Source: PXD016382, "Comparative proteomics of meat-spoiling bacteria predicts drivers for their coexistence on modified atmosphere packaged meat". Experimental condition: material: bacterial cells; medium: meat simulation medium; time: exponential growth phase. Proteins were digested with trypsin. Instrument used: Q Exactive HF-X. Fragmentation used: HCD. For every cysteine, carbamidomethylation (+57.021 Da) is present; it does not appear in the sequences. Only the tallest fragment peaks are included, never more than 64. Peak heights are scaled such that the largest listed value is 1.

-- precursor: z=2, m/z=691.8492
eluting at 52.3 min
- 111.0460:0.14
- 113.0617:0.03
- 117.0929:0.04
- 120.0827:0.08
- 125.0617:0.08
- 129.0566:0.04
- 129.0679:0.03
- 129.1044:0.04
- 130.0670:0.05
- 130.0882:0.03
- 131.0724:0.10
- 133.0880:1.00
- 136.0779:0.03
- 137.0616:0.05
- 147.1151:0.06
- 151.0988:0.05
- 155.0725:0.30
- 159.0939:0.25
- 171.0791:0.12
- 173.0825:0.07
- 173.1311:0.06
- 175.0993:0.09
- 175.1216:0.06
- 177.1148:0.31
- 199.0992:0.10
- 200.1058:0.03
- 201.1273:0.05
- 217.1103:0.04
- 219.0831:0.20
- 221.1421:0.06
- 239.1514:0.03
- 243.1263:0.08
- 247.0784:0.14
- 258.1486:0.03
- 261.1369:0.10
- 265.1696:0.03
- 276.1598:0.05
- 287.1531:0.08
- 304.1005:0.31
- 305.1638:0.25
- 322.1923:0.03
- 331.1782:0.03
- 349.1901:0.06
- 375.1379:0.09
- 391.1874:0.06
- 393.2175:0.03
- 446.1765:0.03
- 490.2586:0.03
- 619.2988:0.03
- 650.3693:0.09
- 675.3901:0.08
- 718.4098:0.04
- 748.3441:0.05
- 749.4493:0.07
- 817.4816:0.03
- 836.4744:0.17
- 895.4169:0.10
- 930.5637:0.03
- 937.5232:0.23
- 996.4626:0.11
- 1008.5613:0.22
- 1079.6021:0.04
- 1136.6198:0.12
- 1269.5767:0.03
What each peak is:
* 120.0827 = imm F
* 175.1216 = y1
* 200.1058 = internal GAA
* 219.0831 = a2
* 247.0784 = b2
* 304.1005 = b3
* 305.1638 = y2-NH3
* 322.1923 = y2
* 375.1379 = b4
* 446.1765 = b5
* 650.3693 = y5
* 836.4744 = y7
* 937.5232 = y8
* 1008.5613 = y9
* 1079.6021 = y10
* 1136.6198 = y11
Best candidate: DMGAATSVNTLFR
ID confidence: 0.99
Not ruled out: n/a
Modifications: none
Monoisotopic mass: 1381.6660 Da
Mass error: +12.9 ppm
Bonds covered: 8 of 12
Likely also present: LSWTFEEVDEK (2+, m/z 691.83): y1 147.1151, b2 201.1273, y2 276.1598, y3 391.1874, y4 490.2586, y5 619.2988, y6 748.3441, y7 895.4169, y8 996.4626, y10 1269.5767